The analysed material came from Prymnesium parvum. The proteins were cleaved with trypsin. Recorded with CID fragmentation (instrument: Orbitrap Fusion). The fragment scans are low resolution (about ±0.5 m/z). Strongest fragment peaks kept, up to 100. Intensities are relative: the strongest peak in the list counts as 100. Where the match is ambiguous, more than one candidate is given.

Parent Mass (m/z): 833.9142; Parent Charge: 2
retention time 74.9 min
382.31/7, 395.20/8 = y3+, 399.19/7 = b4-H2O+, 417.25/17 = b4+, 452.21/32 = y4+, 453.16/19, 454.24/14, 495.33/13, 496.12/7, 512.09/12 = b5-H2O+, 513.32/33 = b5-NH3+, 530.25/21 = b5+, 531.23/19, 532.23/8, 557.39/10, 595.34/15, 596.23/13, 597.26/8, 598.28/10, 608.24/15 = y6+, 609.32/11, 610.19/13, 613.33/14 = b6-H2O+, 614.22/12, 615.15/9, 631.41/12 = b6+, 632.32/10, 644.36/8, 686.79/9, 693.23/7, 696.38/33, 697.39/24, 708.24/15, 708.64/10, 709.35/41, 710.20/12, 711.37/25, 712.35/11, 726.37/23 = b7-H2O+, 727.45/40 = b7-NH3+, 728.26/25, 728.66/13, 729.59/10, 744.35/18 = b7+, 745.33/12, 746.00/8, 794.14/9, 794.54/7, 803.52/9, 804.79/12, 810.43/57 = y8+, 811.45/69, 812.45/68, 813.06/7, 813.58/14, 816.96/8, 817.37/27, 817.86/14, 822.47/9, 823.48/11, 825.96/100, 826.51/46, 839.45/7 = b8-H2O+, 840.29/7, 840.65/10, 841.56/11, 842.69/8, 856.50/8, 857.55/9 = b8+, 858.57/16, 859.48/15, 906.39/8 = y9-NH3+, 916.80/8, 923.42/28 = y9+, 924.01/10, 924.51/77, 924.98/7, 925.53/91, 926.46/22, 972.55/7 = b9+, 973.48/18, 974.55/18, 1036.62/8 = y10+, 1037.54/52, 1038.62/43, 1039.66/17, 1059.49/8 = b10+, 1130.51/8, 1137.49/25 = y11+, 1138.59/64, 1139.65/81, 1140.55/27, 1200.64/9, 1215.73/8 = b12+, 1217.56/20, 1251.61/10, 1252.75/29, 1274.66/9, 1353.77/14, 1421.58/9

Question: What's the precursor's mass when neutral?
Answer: The neutral mass is 1665.814 Da, from (m/z − 1.00728) × 2.

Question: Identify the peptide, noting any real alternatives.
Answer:
* SNNTLTIIDSGVGM(+15.99)TK (0.99)

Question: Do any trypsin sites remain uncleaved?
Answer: It has none.

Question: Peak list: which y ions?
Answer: y3, y4, y6, y8, y9, y10 and y11.

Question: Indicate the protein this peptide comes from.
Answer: Histidine kinase/HSP90-like ATPase domain-containing protein (AB1Y20_015414, A0AB34JXP1), residues 202 to 217; it is shared, with other genes numbering 5.